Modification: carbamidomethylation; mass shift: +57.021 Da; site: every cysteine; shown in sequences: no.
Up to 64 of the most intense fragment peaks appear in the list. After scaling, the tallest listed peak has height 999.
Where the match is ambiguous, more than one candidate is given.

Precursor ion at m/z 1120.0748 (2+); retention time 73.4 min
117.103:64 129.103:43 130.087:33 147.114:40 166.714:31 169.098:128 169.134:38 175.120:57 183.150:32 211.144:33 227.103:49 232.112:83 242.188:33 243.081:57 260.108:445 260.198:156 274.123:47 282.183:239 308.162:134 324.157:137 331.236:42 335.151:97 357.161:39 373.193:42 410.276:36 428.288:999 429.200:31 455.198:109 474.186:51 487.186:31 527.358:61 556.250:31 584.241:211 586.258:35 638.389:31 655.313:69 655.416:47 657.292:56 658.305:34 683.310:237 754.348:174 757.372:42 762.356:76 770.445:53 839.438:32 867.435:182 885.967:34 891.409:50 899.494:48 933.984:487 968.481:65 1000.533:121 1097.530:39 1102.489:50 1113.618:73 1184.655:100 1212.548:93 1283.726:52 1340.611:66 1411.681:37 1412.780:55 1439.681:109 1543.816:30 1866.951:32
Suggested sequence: VCLPPEMEVALTEDQVPALK - 0.99
PTMs: only the fixed ones
Chemical formula: C98H163N23O32S2
Error: +3.3 ppm
Share of listed intensity explained: 72%
Organism: Homo sapiens
Precursor neutral mass: 2238.135 Da
Order not fixed by the main ion series: V1-C2, P4-E6
Peak identities: y1-H2O at 129.103, y1-NH3 at 130.087, y1 at 147.114, internal PA at 169.098, internal LP-CO at 183.150, internal LP at 211.144, internal PE at 227.103, a2 at 232.112, y2-H2O at 242.188, b2 at 260.108, y2 at 260.198, internal CL at 274.123, internal PAL at 282.183, internal PPE at 324.157, y3 at 331.236, b3 at 373.193, y4-H2O at 410.276, y4 at 428.288, internal PPEM at 455.198, internal TEDQ at 474.186, internal PEME at 487.186, y5 at 527.358, internal PPEME at 584.241, internal PEMEV at 586.258, y6-NH3 at 638.389, y6 at 655.416, internal PEMEVA at 657.292, internal PPEMEV at 683.310, y7 at 770.445, y8 at 899.494, y17^2+ at 933.984, y9 at 1000.533, y10 at 1113.618, y11 at 1184.655, y12 at 1283.726, y13 at 1412.780, y14 at 1543.816, y17 at 1866.951

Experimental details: Derived from Homo sapiens. Peptides were fragmented with HCD.